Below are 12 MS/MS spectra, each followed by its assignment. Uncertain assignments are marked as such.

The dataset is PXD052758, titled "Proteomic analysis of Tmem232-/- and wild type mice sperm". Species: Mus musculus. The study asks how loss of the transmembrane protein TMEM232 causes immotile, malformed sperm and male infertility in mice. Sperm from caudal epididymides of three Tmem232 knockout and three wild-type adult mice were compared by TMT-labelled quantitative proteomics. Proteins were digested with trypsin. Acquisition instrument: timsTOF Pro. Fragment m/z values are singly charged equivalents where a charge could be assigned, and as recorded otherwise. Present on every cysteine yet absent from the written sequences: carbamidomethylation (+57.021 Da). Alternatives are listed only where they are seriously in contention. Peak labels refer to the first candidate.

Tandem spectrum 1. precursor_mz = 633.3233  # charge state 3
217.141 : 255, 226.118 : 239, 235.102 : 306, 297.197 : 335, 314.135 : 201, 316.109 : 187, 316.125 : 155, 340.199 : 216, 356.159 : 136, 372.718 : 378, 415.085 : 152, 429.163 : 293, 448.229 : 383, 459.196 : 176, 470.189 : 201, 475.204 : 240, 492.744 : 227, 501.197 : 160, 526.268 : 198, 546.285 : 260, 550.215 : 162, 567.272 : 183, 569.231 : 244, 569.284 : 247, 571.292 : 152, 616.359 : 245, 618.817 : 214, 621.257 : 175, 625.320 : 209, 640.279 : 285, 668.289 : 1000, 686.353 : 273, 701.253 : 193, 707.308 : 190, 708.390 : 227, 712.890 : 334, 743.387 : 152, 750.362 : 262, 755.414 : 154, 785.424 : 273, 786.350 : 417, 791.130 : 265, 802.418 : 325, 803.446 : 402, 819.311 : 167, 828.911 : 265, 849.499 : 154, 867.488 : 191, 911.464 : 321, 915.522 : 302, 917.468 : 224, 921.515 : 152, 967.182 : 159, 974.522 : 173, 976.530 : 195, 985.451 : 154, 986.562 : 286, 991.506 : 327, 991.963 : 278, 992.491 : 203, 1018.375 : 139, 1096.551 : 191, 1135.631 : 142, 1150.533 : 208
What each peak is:
616.359 y5
915.522 y7 +LW
986.562 y8 +A
314.135 b3 +PDT
668.289 b6 +PQE
1096.551 b10
785.424 y6-NH3
Best hit: PDTPQEPFALWEILNK
Conf.: 55%
Next best: nothing close

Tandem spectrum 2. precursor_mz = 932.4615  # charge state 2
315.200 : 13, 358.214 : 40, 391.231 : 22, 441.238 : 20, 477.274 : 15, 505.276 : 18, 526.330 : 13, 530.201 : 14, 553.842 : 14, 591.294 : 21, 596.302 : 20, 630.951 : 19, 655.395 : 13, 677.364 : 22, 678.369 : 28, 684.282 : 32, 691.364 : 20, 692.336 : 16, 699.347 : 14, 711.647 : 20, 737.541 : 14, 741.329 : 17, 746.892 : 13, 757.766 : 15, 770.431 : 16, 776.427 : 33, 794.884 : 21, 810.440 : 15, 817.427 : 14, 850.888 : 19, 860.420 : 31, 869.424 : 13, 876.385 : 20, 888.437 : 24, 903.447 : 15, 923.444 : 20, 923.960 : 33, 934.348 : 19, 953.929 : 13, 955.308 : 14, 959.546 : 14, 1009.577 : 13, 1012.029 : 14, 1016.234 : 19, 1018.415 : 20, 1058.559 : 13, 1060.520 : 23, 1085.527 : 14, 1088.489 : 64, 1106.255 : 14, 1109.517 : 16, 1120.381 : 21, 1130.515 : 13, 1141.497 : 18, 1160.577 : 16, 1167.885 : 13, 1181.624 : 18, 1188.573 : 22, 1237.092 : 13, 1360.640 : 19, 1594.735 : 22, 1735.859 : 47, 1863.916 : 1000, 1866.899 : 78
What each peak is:
684.282 y5
1088.489 y8 +YQI
358.214 b3 +FPL
505.276 b4 +F
677.364 b6 +TA
776.427 b7 +V
923.444 precursor-H2O^2
923.960 precursor-NH3^2
1863.916 precursor
Best hit: FPLFTAVYQICYEGR
Conf.: 40%
Next best: nothing close

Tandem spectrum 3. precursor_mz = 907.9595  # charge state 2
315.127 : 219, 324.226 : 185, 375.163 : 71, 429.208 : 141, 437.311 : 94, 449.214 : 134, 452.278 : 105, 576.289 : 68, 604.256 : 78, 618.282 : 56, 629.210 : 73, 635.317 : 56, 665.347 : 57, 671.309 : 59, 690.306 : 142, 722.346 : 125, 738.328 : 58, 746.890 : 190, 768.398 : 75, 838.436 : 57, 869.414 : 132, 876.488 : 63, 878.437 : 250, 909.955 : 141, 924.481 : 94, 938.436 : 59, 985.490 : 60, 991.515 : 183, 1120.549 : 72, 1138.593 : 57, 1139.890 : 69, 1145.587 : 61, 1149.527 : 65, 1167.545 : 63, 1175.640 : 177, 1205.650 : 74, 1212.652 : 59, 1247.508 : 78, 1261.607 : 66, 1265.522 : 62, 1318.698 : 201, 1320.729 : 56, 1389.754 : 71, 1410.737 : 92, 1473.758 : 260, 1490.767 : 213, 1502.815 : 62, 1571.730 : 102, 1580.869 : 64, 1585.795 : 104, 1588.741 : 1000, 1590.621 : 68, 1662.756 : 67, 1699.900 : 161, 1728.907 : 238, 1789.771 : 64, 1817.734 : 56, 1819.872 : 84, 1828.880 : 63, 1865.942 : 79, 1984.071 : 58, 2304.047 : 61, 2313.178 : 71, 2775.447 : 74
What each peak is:
449.214 y4
635.317 y6 +SV
722.346 y7 +S
869.414 y8 +F
1265.522 y11 +QTS(+79.97)
1588.741 y14 +PLL
324.226 b3 +LLP
437.311 b4 +L
618.282 y6-NH3
938.436 y9-H3PO4
1167.545 y11-H3PO4
1247.508 y11-H2O
1490.767 y14-H3PO4
1571.730 y14-NH3
Best hit: LLPLLQTS(+79.97)FSSVNMGK
Conf.: 95%
Next best: nothing close
Calculated mass: 1813.9049 Da; Precursor error: -0.3 ppm

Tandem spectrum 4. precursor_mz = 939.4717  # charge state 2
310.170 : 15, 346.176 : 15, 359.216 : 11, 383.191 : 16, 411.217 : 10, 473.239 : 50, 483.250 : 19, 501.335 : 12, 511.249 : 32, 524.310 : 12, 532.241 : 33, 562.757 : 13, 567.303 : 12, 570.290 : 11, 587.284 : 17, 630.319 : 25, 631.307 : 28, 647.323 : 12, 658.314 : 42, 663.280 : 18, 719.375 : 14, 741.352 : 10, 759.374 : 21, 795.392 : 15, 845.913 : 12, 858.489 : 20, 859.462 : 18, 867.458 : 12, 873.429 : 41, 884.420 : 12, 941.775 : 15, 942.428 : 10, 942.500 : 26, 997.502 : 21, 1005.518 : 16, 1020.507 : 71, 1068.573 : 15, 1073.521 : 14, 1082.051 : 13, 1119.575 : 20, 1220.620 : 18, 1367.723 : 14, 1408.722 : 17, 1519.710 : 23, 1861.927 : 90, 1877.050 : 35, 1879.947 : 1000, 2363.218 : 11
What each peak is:
310.170 y2 +YK
411.217 y3 +T
524.310 y4 +L
873.429 y7 +SDF
1020.507 y8 +F
1119.575 y9 +V
1220.620 y10 +T
383.191 b4
511.249 b6 +GA
658.314 b7 +F
759.374 b8 +T
1005.518 b10 +VF
741.352 b8-H2O
630.319 a7
Best hit: GPVEGAFTVFSDFLTYK
Conf.: 99%
Next best: nothing close
Calculated mass: 1876.9247 Da; Precursor error: +2.2 ppm; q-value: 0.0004

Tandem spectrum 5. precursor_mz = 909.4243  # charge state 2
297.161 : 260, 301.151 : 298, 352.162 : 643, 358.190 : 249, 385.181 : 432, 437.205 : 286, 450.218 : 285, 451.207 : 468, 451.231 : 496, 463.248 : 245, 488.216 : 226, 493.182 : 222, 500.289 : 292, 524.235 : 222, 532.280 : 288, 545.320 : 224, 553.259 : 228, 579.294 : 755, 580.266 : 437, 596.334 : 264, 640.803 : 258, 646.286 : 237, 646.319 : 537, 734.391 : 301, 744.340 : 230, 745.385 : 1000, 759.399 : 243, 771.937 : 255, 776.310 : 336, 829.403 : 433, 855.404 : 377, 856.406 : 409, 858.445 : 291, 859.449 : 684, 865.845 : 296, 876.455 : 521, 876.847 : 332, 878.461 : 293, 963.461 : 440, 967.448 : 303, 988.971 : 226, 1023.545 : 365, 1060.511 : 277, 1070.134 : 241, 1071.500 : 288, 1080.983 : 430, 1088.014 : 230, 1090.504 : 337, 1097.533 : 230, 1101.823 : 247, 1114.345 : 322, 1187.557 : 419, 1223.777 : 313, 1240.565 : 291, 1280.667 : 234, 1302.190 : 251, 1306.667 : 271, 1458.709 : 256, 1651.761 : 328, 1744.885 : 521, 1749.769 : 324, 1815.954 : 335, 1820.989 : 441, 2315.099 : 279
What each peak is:
352.162 b3 +GFF
451.231 b4 +V
579.294 b5 +Q
876.455 b8 +PTV
1023.545 b9 +F
858.445 b8-H2O
859.449 b8-NH3
1306.667 b12-NH3
1651.761 b15-NH3
Best hit: GFFVQPTVFSNVTDEM
Conf.: 65%
Next best: nothing close

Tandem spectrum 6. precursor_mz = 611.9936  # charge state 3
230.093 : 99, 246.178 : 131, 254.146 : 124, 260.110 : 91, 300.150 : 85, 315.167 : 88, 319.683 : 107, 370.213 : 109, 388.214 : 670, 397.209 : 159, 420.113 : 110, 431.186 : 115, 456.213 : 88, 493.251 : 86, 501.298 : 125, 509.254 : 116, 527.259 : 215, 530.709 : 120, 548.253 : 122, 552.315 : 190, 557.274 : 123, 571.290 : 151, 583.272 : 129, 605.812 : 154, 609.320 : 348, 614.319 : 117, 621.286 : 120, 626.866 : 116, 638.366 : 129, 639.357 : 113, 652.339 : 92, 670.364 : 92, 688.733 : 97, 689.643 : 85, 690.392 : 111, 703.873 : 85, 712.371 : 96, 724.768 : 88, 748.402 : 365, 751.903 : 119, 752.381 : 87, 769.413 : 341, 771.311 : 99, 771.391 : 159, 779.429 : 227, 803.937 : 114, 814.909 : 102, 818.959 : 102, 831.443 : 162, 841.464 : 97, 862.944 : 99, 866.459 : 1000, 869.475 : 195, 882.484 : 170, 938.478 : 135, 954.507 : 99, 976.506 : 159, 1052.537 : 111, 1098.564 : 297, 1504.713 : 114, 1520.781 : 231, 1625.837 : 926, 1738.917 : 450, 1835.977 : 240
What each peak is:
246.178 y2 +VK
609.320 y5 +TDF
779.429 y7 +GI
866.459 y8 +S
712.371 y13^2
1520.781 y14 +P
571.290 b5
670.364 b6 +V
976.506 y9-H2O
752.381 y14-NH3^2
652.339 b6-H2O
Best hit: LSIPCVLGQSGITDFVK
Conf.: 99%
Next best: nothing close
Calculated mass: 1832.9706 Da; Precursor error: -6.3 ppm; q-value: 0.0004

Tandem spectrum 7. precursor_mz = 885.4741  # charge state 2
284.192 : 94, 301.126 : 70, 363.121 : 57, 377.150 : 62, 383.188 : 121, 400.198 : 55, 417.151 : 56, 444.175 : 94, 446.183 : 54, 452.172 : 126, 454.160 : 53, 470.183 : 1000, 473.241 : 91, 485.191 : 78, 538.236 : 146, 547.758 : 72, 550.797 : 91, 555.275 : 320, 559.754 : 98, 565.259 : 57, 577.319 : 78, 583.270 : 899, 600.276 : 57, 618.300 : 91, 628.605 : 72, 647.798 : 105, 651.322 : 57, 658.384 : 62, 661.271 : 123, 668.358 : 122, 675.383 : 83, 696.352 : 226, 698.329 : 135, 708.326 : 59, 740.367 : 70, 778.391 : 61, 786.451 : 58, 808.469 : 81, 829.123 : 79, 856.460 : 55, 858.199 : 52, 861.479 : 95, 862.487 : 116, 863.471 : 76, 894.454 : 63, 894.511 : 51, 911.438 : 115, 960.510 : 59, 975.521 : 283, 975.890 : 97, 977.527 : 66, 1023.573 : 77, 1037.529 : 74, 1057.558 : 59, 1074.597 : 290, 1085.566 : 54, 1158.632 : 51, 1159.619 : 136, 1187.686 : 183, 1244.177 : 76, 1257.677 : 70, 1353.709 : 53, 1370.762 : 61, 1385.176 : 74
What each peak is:
861.479 y7
975.521 y8 +N
1074.597 y9 +V
1187.686 y10 +I
470.183 b4
583.270 b5 +I
696.352 b6 +I
658.384 y6-NH3
1057.558 y9-NH3
452.172 b4-H2O
565.259 b5-H2O
778.391 b7-NH3
555.275 a5
668.358 a6
301.126 internal NW
400.198 internal VNW
Best hit: (+26.02)-VNDDIIVNWVNTTLK
Conf.: 40%
Next best: nothing close

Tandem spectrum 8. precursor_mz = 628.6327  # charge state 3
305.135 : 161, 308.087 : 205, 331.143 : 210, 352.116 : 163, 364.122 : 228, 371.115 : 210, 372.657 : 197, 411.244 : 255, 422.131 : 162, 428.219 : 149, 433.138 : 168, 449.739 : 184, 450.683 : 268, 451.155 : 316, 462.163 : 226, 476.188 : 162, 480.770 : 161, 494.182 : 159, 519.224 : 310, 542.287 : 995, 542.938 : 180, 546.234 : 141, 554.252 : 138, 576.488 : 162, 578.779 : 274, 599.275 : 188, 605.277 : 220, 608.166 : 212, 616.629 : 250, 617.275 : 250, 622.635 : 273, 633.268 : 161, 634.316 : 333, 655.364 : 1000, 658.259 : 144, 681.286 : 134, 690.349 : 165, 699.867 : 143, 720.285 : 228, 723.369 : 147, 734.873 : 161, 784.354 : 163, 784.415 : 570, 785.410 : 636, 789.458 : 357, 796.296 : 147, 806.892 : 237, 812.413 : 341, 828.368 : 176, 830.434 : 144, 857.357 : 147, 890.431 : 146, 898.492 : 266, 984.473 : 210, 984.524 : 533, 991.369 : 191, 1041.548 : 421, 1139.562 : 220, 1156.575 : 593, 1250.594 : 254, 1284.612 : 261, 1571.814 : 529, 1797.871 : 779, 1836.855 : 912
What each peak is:
411.244 y3 +VHR
542.287 y4 +M
655.364 y5 +L
784.415 y6 +E
984.524 y8 +SL
1041.548 y9 +G
1156.575 y10 +D
634.316 y11^2 +Q(-17.03)
1139.562 y10-NH3
1250.594 y11-NH3
890.431 y17-NH3^2
599.275 b7-H2O
622.635 precursor-H2O^3
Best hit: SQGGSSLQ(-17.03)DGSLELMVHR
Conf.: 70%
Next best: nothing close

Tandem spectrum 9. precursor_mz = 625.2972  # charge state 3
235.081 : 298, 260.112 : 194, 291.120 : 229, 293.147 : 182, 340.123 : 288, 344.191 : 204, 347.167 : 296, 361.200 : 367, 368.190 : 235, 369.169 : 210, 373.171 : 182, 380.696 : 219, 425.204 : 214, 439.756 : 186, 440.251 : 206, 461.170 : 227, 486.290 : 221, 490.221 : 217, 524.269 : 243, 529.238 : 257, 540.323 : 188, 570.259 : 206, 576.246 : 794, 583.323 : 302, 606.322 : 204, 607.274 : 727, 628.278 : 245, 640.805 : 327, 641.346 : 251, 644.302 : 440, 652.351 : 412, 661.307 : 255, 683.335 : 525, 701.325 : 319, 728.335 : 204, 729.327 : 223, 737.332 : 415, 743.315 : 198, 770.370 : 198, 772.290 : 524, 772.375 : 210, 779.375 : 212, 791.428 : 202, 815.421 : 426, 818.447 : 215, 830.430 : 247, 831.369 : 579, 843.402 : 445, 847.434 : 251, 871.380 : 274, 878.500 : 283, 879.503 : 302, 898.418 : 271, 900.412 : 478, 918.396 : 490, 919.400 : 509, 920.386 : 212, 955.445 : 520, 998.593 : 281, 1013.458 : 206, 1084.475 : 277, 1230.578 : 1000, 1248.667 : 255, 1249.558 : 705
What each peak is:
607.274 y5
831.369 y7 +SH
918.396 y8 +S
1230.578 y12
644.302 b7
701.325 b8 +G
843.402 b10 +AA
1013.458 y9-H2O
770.370 y16-NH3^2
461.170 internal MDVD
919.400 y8 13C
Best hit: PGYGPTAGAAISSHMDVDK
Conf.: 90%
Next best: nothing close
Calculated mass: 1872.8676 Da; Precursor error: +1.2 ppm; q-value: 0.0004

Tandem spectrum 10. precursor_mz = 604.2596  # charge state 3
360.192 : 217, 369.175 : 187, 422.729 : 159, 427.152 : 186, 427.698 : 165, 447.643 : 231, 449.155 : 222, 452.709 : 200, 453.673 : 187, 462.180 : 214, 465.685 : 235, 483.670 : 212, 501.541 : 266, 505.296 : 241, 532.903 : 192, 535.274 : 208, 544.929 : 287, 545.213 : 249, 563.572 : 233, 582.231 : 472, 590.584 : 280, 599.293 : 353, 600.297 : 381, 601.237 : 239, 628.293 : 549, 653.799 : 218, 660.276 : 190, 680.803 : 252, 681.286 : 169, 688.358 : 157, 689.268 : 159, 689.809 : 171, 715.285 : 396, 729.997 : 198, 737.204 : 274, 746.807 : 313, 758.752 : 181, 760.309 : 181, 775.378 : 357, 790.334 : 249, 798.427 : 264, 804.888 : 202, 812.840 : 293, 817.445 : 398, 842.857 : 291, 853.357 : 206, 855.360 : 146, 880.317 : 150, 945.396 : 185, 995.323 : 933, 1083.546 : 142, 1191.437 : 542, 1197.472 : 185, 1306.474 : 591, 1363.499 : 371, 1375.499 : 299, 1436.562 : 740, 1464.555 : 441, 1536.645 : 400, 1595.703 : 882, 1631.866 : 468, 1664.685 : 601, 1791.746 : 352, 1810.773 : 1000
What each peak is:
505.296 y5
680.803 y12^2
855.360 y15^2 +DSF
880.317 b7
995.323 b8 +D
1191.437 b10 +PV
1306.474 b11 +D
1363.499 b12 +G
1464.555 b13 +T
1664.685 b15 +VT
798.427 y8-H2O
1810.773 precursor
369.175 internal PVDG
Best hit: TDSFEYVDPVDGTVTK and a calcium ion in place of two protons (+37.947 Da), position not fixed by the fragments
Conf.: 90%
Next best: nothing close

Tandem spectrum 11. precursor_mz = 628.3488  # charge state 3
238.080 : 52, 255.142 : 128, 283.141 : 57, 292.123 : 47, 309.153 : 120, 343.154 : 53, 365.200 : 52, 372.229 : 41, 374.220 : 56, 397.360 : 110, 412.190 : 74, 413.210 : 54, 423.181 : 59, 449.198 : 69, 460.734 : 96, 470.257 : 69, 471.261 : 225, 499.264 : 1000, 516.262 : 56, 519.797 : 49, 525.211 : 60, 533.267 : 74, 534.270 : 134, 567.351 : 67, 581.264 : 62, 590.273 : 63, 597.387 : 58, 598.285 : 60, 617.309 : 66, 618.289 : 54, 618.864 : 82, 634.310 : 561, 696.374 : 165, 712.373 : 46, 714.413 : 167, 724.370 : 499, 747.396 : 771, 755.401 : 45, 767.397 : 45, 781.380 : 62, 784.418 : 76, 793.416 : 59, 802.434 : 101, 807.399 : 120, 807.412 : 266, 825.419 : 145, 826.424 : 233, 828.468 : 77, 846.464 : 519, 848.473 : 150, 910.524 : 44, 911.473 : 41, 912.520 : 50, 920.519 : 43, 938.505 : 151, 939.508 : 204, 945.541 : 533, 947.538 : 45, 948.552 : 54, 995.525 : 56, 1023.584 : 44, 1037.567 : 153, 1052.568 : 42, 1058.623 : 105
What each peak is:
533.267 y5
634.310 y6 +T
747.396 y7 +I
846.464 y8 +V
945.541 y9 +V
1058.623 y10 +L
499.264 b5
724.370 b7 +PQ
825.419 b8 +T
413.210 b8^2
938.505 b9 +L
1037.567 b10 +V
255.142 y2-NH3
309.153 y6-NH3^2
365.200 y7-H2O^2
828.468 y8-H2O
807.412 b8-H2O
696.374 a7
Best hit: RN(+0.98)AGVPQTLVVITSSSPR
Conf.: 85%
Next best: nothing close
Calculated mass: 1882.0272 Da; Precursor error: -1.4 ppm; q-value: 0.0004

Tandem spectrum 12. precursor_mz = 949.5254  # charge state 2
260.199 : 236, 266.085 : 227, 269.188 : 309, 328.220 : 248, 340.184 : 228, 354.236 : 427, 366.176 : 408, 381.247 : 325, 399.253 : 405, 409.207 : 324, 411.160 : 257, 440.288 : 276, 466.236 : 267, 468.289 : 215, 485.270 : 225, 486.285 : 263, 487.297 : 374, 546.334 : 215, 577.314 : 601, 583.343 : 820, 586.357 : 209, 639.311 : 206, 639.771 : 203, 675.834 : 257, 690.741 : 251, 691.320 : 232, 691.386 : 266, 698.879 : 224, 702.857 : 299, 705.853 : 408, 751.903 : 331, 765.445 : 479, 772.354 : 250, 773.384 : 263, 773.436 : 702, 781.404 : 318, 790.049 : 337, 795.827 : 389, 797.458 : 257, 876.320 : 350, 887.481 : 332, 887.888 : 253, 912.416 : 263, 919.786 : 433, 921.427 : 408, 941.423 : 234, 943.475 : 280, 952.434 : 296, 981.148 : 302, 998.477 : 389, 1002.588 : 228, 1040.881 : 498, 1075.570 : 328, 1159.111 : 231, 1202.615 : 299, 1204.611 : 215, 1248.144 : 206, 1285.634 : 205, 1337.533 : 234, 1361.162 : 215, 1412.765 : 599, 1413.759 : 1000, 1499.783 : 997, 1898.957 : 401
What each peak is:
577.314 y5
773.436 y7 +PV
887.481 y8 +N
1202.615 y11 +SDL
1412.765 y13 +PI
1499.783 y14 +S
328.220 b3 +IIT
399.253 b4 +A
486.285 b5 +S
583.343 b6 +P
381.247 b4-H2O
468.289 b5-H2O
765.445 b8-H2O
1413.759 y13 13C
Best hit: IITASPISDLNPVLMASR
Conf.: 90%
Next best: nothing close
Calculated mass: 1897.0343 Da; Precursor error: +1.0 ppm; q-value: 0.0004